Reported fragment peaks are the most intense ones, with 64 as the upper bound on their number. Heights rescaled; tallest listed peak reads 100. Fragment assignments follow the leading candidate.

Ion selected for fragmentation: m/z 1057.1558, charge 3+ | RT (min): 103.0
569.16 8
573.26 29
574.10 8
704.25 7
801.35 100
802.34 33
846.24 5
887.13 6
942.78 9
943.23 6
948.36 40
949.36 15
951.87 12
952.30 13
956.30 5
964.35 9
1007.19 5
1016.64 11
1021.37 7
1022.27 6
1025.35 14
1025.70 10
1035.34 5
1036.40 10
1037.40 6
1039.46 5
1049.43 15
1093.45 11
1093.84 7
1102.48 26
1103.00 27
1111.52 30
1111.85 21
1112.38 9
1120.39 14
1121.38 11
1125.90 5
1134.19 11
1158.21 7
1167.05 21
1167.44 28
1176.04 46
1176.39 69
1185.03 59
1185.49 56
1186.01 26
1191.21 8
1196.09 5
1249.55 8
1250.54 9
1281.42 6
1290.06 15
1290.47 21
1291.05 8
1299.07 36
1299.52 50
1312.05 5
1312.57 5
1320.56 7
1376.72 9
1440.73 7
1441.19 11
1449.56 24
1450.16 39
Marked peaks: y5 573.26, y6 +M 704.25, y7 +P 801.35, y8 +F 948.36, y9 +T 1049.43, y10 +A 1120.39, y11 +E 1249.55, y12 +A 1320.56, b9 964.35, b10 +G 1021.37, b16++ 846.24, b20++ 1025.35, b22++ +AT 1111.52, b23++ +F 1185.03, b25++ +PM 1299.52, b19-H2O++ 951.87, b23-H2O++ 1176.04, b25-H2O++ 1290.06, y10-H2O or b22-H2O++ 1102.48, y27++ or b28++ 1449.56, y5 iso1 574.10, y7 iso1 802.34, y8 iso1 949.36, b10 iso1 1022.27, y10 iso1 1121.38
Possible peptides:
- ITGDHDDPLGGTTYFTASAEATFPMPGFPR (prob. 90%)
Molecular formula: C142H205N35O46S; Calculated monoisotopic mass: 3168.4499 Da; Matched intensity: 51%; Order not shown by the fragments: I1-L9, G11-T16, A17-S18, P26-R30

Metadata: This one is from Rhizobium cf. leguminosarum. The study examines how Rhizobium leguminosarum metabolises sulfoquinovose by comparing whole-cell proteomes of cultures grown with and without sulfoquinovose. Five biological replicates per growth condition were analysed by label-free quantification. The digesting enzyme was trypsin. MS instrument: LTQ Orbitrap Elite | fragmentation: CID. MS2 resolution: low (0.5 m/z tolerance).